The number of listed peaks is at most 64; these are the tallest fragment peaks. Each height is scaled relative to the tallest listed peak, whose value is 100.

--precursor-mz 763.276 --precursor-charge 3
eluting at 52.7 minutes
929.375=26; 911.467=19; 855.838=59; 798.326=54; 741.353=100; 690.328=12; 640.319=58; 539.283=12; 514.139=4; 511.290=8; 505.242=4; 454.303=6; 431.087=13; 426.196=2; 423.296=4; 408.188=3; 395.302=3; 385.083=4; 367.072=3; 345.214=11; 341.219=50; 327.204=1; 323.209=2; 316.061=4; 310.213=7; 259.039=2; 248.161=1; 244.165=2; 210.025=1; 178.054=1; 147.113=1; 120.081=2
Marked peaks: 120.081 imm F, 147.113 y1, 248.161 y2, 259.039 b2, 316.061 b3, 327.204 y3-H2O, 345.214 y3, 431.087 b4, 505.242 y4, 690.328 y6, 798.326 y13++, 855.838 y14++, 929.375 y15++
Peptide call: C(pyrocam)DGDFDC(cam)EDRTDEANC(cam)PTK (prob. 75%) or none of these (prob. 25%)
Observed mass: 2286.806 Da

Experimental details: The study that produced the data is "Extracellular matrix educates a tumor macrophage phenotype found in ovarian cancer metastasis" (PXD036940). Organism: Homo sapiens. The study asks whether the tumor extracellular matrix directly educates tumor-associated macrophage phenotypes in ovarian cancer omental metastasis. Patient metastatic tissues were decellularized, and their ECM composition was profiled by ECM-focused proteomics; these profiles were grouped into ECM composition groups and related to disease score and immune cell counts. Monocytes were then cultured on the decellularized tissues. Recorded for this sample: clinical group: ovarian cancer metastasis; extract: ECM enrichment, urea solubilization, trypsin digest. Digest: trypsin. Acquisition instrument: Q Exactive.